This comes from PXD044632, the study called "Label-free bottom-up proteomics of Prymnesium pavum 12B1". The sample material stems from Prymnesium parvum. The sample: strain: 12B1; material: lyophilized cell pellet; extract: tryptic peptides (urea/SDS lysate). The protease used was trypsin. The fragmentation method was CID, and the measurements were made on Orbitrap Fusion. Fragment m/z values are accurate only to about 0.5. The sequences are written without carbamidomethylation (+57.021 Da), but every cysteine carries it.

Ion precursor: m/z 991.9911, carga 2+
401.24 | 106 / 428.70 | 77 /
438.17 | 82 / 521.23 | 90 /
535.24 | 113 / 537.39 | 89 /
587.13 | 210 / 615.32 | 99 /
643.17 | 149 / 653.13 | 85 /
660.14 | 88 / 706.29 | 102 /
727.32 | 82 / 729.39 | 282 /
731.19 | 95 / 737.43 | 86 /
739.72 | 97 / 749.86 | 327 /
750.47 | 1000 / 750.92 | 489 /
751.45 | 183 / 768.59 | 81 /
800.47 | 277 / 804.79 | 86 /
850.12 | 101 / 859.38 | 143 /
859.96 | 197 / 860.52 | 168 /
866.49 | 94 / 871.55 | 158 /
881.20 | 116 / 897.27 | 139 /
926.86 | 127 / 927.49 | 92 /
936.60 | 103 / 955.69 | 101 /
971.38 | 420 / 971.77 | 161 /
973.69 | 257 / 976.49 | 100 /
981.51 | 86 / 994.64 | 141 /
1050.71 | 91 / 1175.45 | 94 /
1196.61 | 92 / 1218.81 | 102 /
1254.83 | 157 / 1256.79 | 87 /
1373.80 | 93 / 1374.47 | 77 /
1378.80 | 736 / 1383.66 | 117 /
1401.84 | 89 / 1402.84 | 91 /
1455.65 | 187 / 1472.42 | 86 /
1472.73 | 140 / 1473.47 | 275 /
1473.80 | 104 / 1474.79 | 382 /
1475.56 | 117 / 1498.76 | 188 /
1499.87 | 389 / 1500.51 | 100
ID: GEMTWPWTPPAPPPPPPK
P(correct): 90%
Monoisotopic mass: 1981.9760 Da | Intensity explained: 24% | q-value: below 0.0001 | Protein: NAD(P) transhydrogenase, mitochondrial (AB1Y20_018514, A0AB34JNV4) | Taxon: Prymnesium parvum
Labelled peaks: b(4)-H2O = 401.24; y(4) = 438.17; y(5) = 535.24; b(5)-H2O = 587.13; y(6)-NH3 = 615.32; y(7) = 729.39; y(8) = 800.47; a(7) = 860.52; b(8)-H2O = 971.38; y(10) = 994.64; y(13) = 1378.80